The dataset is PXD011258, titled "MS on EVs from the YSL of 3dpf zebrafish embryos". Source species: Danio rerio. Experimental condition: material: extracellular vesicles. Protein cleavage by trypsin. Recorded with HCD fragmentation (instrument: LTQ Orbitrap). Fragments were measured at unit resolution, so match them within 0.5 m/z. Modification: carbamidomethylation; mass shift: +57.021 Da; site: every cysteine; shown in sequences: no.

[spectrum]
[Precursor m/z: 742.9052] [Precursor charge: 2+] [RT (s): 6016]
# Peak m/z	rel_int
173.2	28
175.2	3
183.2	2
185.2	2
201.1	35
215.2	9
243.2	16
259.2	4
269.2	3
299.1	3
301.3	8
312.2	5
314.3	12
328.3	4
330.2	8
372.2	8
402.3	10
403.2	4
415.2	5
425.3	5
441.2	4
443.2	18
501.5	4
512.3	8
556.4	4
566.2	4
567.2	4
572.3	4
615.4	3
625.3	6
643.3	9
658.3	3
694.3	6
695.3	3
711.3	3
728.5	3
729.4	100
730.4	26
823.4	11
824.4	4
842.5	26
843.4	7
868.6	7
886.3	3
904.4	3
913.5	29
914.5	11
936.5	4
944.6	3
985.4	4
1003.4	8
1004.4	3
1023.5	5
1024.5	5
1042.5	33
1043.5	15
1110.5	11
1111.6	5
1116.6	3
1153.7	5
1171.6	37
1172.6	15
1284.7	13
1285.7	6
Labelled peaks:
173.2 → a2
183.2 → b2-H2O
201.1 → b2
301.3 → y3
314.3 → b3
402.3 → y4
415.2 → a4
425.3 → b4-H2O
443.2 → b4
572.3 → b5
625.3 → b6-H2O
643.3 → b6
711.3 → y7-H2O
728.5 → a7
729.4 → y7
730.4 → y7 isotope
842.5 → y8
843.4 → y8 isotope
913.5 → y9
914.5 → y9 isotope
1042.5 → y10
1043.5 → y10 isotope
1153.7 → y11-H2O
1171.6 → y11
1172.6 → y11 isotope
1284.7 → y12
1285.7 → y12 isotope
Suggested sequence: SIIEEAIPMVTGPK
Reliability: firm
Molecular formula: C66H113N15O21S; Monoisotopic mass: 1483.7956 Da; Matched intensity: 71%; Cleavages seen: 8 of 13; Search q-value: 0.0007; Protein's organism: Danio rerio; Order not shown by the fragments: S1-I2, P8-V10, G12-K14